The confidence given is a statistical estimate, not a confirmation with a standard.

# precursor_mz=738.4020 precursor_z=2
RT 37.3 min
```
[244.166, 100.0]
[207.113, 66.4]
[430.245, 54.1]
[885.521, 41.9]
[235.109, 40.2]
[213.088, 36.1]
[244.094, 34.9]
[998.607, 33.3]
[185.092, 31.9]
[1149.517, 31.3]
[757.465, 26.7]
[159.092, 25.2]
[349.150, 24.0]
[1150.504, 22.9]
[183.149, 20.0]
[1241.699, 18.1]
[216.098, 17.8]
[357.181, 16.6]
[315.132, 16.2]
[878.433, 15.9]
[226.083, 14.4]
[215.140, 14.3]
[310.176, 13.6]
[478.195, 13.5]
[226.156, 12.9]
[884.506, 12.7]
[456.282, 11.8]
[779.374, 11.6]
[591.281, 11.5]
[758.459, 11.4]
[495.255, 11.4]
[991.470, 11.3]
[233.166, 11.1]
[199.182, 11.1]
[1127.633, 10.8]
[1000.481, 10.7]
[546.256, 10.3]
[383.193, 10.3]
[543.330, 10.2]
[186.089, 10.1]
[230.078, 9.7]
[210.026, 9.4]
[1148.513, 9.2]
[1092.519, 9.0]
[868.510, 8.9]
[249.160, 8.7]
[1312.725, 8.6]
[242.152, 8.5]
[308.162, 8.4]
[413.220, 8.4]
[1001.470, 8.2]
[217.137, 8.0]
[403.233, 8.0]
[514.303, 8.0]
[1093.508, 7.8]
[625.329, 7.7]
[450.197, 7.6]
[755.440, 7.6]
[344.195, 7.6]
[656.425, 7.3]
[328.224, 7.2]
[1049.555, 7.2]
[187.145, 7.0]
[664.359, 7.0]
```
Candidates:
1) YANELQTLIWPK | 0.99
Chemical formula: C70H106N16O19; Calculated mass: 1474.7820 Da; Precursor error: +5.0 ppm; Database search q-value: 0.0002
Marked peaks:
244.166,y2
207.113,a2
430.245,y3
885.521,y7
235.109,b2
244.094,int. NE
998.607,y8
757.465,y6
159.092,immonium W
349.150,b3
1241.699,y10
216.098,int. NE-28
357.181,int. NEL
315.132,int. ANE
226.083,int. NE-18
215.140,int. TL
478.195,b4
226.156,y2-18
456.282,int. LQTL
591.281,b5
1127.633,y9
543.330,y4
186.089,int. AN
1312.725,y11
242.152,int. LQ
413.220,y3-17
514.303,int. TLIW
450.197,a4
656.425,y5
328.224,int. TLI
187.145,int. TL-28

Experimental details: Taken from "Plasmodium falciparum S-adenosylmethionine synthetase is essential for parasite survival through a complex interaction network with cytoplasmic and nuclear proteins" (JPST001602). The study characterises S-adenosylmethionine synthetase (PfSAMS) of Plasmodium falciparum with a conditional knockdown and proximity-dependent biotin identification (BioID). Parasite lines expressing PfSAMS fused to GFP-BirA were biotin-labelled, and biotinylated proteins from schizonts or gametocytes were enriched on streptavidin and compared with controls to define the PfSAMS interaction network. Recorded for this sample: organism: Plasmodium falciparum; strain: NF54; extract: streptavidin pull-down of biotinylated proteins; method: nanoLC-MS/MS Orbitrap Exploris 480 DDA positive mode. Digestion protease: trypsin. Fragment ions were generated by HCD.